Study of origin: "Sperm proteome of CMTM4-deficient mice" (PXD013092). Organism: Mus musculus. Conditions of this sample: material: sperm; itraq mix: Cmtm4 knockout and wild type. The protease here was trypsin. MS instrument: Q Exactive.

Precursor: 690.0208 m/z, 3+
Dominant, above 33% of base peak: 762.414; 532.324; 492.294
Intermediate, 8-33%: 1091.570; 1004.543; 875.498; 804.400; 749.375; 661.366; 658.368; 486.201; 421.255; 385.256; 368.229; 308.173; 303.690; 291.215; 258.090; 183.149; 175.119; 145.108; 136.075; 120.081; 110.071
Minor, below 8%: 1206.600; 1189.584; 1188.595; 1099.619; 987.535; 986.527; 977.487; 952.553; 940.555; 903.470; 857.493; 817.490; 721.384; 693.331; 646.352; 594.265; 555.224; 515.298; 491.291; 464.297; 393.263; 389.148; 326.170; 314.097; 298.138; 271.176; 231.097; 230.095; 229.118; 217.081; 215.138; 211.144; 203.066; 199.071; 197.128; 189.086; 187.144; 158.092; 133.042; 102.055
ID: (itraq4)-YIAPC(cam)LDSELTEFPLR
Certainty: very high, 99%
Next best: none close
Calculated monoisotopic mass: 2067.0469 Da; Precursor error: -3.0 ppm; Bond coverage: 13 of 15; Protein's organism: Mus musculus; Residues the ladder does not order: P4-C5, P14-L15
Assigned peaks:
102.06 → E immonium
120.08 → F immonium
133.04 → C(cam) immonium
136.08 → Y immonium
145.11 → intact tag
158.09 → y1-NH3
175.12 → y1
183.15 → internal-PL-CO
187.14 → internal-LT-CO
189.09 → internal-SE-CO
197.13 → internal-LT-H2O
199.07 → internal-SE-H2O
203.07 → internal-DS
211.14 → internal-PL
215.14 → internal-LT
217.08 → internal-SE
229.12 → internal-LD
230.10 → internal-PC(cam)-CO
231.10 → internal-TE
258.09 → internal-PC(cam)
271.18 → y2-NH3
308.17 → b1
368.23 → y3-NH3
385.26 → y3
389.15 → internal-C(cam)LD
393.26 → a2
421.26 → b2
464.30 → a3
486.20 → internal-PC(cam)LD
492.29 → b3
515.30 → y4-NH3
532.32 → y4
661.37 → y5
721.38 → a5
749.38 → b5
762.41 → y6
857.49 → y7-H2O
875.50 → y7
977.49 → b7
986.53 → y8-H2O
987.54 → y8-H2O M+1
1004.54 → y8
1091.57 → y9
1188.60 → y10-H2O
1206.60 → y10